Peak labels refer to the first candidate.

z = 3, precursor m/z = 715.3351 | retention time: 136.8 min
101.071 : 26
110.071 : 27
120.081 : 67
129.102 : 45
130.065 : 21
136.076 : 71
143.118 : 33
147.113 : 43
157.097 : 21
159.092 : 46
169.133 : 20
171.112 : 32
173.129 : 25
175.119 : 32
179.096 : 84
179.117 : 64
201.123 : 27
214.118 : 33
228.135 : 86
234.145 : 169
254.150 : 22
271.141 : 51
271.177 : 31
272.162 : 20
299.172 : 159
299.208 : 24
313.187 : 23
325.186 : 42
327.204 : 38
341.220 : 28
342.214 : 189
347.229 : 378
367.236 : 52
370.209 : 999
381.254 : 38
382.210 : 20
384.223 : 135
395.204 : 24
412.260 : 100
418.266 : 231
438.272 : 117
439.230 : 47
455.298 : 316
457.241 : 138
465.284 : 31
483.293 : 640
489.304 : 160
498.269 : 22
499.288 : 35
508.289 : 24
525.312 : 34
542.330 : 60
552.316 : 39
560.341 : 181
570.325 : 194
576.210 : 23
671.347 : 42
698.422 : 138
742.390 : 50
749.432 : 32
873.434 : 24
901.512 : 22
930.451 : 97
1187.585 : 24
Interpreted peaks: [(101.071, "immonium Q"), (136.076, "immonium Y"), (175.119, "y1"), (395.204, "y3"), (508.289, "y4"), (576.210, "b6"), (671.347, "y5"), (742.390, "y6"), (873.434, "y7"), (930.451, "y8"), (1187.585, "y11")]
Likeliest peptide: AADM(+15.99)GNPVGQSGLGMAYLYGR (confidence 0.90)
Elemental formula: C91H142N26O30S2 | Theoretical neutral mass: 2142.9827 Da | Error: +0.4 ppm | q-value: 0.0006 | Precursor neutral mass: 2142.983 Da | Stretches of unproven order: A1-N6, P7-Q10, S11-L13, Y19-G20

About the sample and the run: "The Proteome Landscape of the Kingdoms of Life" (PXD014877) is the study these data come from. The sample: organism: Gallus gallus; fraction: high-pH fraction 7. The peptides come from proteins digested with trypsin. The peptide ions were fragmented by HCD; the mass spectrometer was Q Exactive.